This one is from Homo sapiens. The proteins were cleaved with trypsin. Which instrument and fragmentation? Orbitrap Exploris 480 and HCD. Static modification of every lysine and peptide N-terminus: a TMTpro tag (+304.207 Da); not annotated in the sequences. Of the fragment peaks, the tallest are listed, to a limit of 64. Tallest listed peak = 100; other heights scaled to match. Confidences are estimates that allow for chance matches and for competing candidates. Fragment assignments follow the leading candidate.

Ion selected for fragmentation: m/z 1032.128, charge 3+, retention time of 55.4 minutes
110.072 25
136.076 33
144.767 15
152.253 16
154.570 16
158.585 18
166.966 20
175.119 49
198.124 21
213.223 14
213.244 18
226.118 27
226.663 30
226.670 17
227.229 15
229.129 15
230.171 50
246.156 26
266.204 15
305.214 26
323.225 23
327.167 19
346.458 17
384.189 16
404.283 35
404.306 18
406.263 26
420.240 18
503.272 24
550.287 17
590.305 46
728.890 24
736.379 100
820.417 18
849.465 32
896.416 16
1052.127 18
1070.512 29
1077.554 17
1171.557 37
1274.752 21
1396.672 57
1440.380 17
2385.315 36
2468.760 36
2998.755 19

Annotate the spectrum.
175.12 y1+; 246.16 y2+; 503.27 y4+; 590.31 y5+; 820.42 y7+; 1070.51 y9+; 1171.56 y10+; 1396.67 y12+; 406.26 b1+; 736.38 b4+; 849.47 b5+; 1077.55 b7+; 229.13 y2-NH3+; 198.12 internal PQ-CO; 226.12 internal PQ; 327.17 internal PQT; 136.08 immonium Y; 305.21 cleaved tag

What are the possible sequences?
1. TQSDLNNM[Oxidation]EDDDPQTSYMVSAWAR: secure, 99%

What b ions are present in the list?
b1, b4, b5 and b7.

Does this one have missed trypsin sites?
No missed cleavages.

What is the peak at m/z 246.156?
What appears at m/z 246.156 is y2+, namely the last 2 residues (AR), charge 1+.